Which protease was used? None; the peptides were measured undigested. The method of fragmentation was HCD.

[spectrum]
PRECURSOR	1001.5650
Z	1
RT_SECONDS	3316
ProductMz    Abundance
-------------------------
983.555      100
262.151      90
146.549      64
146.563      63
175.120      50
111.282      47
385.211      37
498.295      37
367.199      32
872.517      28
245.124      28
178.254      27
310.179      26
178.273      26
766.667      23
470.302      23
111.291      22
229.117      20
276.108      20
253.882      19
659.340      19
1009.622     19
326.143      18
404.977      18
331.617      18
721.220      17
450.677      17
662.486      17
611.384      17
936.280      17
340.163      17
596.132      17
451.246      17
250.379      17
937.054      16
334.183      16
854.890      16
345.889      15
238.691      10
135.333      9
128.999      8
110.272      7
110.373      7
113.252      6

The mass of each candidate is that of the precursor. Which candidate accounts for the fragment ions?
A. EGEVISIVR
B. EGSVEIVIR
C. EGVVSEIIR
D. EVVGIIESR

Choice D (EVVGIIESR). Per candidate, the matched b and y ions number 2 for A, 2 for B, 3 for C and 7 for D.

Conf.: 0.99
Fragment annotation: 175.12 -> y1, 229.12 -> b2, 262.15 -> y2, 367.20 -> b4-H2O, 385.21 -> b4, 470.30 -> a5, 498.30 -> b5, 611.38 -> b6, 872.52 -> y8, 983.56 -> parent-H2O